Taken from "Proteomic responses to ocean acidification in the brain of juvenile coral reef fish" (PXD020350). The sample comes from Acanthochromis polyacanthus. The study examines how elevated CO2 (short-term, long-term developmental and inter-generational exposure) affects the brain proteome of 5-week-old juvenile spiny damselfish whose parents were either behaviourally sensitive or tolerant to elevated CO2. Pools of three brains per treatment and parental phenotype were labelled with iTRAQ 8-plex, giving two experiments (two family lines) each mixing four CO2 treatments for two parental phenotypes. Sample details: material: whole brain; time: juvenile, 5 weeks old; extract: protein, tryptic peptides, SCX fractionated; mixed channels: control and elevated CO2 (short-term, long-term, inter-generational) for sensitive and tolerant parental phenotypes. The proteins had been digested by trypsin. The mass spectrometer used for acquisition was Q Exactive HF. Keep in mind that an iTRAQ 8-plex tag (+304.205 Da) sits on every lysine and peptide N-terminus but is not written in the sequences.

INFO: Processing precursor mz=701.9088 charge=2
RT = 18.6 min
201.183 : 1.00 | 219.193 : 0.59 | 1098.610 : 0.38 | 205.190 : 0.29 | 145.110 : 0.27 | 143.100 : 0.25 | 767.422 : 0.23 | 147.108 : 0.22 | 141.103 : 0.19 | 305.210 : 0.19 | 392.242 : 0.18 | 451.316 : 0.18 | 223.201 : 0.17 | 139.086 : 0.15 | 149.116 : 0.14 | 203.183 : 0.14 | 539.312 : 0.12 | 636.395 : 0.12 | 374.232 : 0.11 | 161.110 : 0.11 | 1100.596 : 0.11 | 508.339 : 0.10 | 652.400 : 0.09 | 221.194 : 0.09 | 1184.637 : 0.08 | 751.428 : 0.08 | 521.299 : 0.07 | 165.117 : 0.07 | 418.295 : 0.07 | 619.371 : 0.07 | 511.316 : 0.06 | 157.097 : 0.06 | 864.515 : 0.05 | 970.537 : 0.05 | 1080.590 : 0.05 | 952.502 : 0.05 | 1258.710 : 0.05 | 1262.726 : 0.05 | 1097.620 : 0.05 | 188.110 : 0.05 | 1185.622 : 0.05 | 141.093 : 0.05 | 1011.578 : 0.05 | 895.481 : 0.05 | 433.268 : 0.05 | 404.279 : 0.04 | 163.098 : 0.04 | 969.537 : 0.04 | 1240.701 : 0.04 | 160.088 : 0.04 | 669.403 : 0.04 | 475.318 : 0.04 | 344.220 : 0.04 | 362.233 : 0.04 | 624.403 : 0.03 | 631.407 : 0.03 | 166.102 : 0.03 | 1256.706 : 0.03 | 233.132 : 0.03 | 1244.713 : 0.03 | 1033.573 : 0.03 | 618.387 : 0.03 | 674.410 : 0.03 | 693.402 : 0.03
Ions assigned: 451.316 (y_1 +K) | 508.339 (y_2 +G) | 636.395 (y_3 +Q) | 751.428 (y_4 +D) | 864.515 (y_5 +L) | 1011.578 (y_6 +F) | 392.242 (b_1 +S) | 539.312 (b_2 +F) | 652.400 (b_3 +L) | 767.422 (b_4 +D) | 895.481 (b_5 +Q) | 952.502 (b_6 +G) | 618.387 (y_3-H2O) | 619.371 (y_3-NH3) | 521.299 (b_2-H2O) | 511.316 (a_2) | 624.403 (a_3) | 693.402 (precursor-NH3^2) | 305.210 (whole tag)
Hits:
* SFLDQGK | 0.99
Modifications: only the fixed ones | Elemental formula: C49[13C]14H103N15[15N]2O18 | Calculated monoisotopic mass: 1401.8077 Da | Explained intensity: 25% | Source protein: Protein disulfide-isomerase (A0A3Q1H9U4) | Organism: Acanthochromis polyacanthus | Measured neutral mass: 1401.803 Da